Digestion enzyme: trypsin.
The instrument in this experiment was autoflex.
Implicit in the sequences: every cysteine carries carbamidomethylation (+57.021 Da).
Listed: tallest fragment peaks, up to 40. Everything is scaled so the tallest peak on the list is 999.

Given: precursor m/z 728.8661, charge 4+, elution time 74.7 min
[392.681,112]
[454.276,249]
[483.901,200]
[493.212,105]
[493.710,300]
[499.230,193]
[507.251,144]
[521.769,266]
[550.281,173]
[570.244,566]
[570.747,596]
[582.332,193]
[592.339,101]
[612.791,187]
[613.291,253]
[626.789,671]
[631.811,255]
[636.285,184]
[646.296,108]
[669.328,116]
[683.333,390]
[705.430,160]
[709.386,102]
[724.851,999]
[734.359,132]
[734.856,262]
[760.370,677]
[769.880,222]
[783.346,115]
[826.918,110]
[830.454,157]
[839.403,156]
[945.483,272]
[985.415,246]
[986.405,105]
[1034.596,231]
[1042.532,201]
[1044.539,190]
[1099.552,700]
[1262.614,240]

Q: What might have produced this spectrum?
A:
  HVFDHFSDPGLLTALYGPDFTQHLGK [very high]

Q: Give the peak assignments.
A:
  454.276 y4
  493.212 b8^2
  499.230 b4
  521.769 y9^2
  550.281 y10^2
  570.244 b10^2
  570.747 b10^2+i
  582.332 y5
  626.789 b11^2
  631.811 y11^2
  636.285 b5
  683.333 b12^2
  724.851 b13-18^2
  760.370 b14-18^2
  830.454 y7
  945.483 y8
  985.415 b8
  1042.532 y9
  1099.552 y10
  1262.614 y11